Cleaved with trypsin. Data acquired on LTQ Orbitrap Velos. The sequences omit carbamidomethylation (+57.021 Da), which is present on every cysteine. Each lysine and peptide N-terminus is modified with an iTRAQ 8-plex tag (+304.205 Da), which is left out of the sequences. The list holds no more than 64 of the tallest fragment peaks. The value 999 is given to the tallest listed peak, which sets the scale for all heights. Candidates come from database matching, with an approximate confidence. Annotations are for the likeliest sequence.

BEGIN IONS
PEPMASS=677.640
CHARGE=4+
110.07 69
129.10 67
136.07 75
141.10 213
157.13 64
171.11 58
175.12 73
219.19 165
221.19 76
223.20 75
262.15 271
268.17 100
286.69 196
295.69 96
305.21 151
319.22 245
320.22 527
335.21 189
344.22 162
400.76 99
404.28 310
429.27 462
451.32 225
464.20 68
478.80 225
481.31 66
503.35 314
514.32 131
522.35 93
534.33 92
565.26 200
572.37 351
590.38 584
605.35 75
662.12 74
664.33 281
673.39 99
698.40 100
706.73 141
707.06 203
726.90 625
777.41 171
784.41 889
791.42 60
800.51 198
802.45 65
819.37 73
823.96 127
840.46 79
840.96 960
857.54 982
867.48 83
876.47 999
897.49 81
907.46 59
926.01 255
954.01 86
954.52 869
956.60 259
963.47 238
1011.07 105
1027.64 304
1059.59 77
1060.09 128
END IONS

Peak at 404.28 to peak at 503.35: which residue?
Spacing 99.07 -> valine (V), residue mass 99.07.

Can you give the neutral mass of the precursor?
Multiplying (m/z − 1.00728) by 4 gives a neutral mass of 2706.531 Da.

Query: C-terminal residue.
R = arginine.

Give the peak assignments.
y1 +R: 175.12
y2 +S: 262.15
y4 +SD: 464.20
y5 +T: 565.26
y6 +V: 664.33
y7 +I: 777.41
y9 +GE: 963.47
y10++ +K: 698.40
y11++ +G: 726.90
y12++ +D: 784.41
y13++ +I: 840.96
y14++ +A: 876.47
y15++ +V: 926.01
y16++ +G: 954.52
y17++ +L: 1011.07
y18++ +P: 1059.59
y18+++: 706.73
b1 +V: 404.28
b2 +V: 503.35
b3 +S: 590.38
b5 +PL: 800.51
b6 +G: 857.54
b7 +V: 956.60
b8 +A: 1027.64
y14-H2O++: 867.48
b3-H2O: 572.37
prec-NH3++++: 673.39
LG internal: 171.11
PLG internal: 268.17
DGK internal: 605.35
y18+++ isotope: 707.06
y18++ isotope: 1060.09

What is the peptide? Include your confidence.
VVSPLGVAIDGKGEIVTSDSR
Conf.: firm

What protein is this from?
ATP synthase subunit alpha, chloroplastic (atpA, A0T0F1), residues 108 to 128.

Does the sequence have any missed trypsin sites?
The chain stayed uncut after K12, which makes 1.

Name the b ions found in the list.
b1, b2, b3, b5, b6, b7 and b8.

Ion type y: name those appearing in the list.
y1, y2, y4, y5, y6, y7, y9, y10, y11, y12, y13, y14, y15, y16, y17 and y18.